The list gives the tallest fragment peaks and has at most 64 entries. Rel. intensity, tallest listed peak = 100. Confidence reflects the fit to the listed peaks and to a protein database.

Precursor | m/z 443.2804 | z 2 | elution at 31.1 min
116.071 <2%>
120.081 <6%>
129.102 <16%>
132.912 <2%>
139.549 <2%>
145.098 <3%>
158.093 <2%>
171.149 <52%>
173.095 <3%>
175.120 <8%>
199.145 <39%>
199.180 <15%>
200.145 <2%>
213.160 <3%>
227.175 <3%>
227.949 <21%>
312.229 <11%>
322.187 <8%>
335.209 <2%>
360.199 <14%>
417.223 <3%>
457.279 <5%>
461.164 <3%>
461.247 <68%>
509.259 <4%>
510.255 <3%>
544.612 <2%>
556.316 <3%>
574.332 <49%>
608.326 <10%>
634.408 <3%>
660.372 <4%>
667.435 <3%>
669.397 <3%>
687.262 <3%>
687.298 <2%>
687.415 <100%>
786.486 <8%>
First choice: VVLITGAGR
Match confidence: confident, 99%
Mods: none
Formula: C39H72N12O11
Theoretical neutral mass: 884.5444 Da
Error: +2.1 ppm
Cleavages seen: 6 of 8
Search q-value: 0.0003
Stretches of unproven order: G6-G8
Fragment annotation: 158.093 is y1-NH3 | 171.149 is a2 | 175.120 is y1 | 199.145 is b2 | 199.180 is internal-LI-CO | 213.160 is internal-VL | 227.175 is internal-LI | 312.229 is b3 | 335.209 is y7-H2O++ | 360.199 is y4 | 461.247 is y5 | 556.316 is y6-H2O | 574.332 is y6 | 687.415 is y7 | 786.486 is y8

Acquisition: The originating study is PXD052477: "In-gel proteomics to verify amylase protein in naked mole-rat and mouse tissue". The study covers Mus musculus and Heterocephalus glaber. Sample details: extract: in-gel tryptic digest. Proteolysis was carried out with trypsin. Instrument: Orbitrap Exploris 480 (fragmentation by HCD).